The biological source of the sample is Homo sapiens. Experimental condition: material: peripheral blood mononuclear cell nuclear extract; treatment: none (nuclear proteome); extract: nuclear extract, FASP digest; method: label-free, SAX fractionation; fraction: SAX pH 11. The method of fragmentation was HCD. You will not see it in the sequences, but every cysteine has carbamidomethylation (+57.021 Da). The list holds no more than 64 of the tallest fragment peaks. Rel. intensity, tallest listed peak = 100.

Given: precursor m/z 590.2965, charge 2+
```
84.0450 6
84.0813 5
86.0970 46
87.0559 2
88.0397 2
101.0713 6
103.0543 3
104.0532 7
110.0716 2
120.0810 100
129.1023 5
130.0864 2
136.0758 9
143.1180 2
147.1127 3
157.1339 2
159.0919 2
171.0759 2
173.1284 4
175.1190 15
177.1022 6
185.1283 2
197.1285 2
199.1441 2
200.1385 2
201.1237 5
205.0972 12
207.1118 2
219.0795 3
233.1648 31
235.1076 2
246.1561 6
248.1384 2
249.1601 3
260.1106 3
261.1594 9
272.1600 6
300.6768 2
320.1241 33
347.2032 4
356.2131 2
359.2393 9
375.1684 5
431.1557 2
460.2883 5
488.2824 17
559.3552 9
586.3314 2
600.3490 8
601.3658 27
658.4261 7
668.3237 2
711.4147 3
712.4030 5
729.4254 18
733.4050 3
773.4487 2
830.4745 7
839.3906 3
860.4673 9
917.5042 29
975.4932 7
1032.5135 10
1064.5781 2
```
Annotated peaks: y1 175.1190, y2 246.1561, y3 359.2393, y4 488.2824, y5 601.3658, y6 729.4254, y7 860.4673, y8 975.4932, y9 1032.5135, b2 205.0972, b3 320.1241, y6-H2O 711.4147, y6-NH3 712.4030, y6-H2O(2+) 356.2131, a2 177.1022, internal LA-CO 157.1339, internal LA 185.1283, imm. E-H2O 84.0450, imm. L/I 86.0970, imm. D 88.0397, imm. Q 101.0713, imm. M 104.0532, imm. F 120.0810
Leading candidate: FGDMQIELAR
Confidence in the match: secure
Other contenders: nothing close
Modifications: none
Molecular formula: C51H82N14O16S
Monoisotopic mass: 1178.5754 Da
Precursor error: +2.6 ppm
Explained intensity: 63%
Bonds covered: 9 of 9
Neutral mass: 1178.578 Da
Residues whose order the peaks leave open: none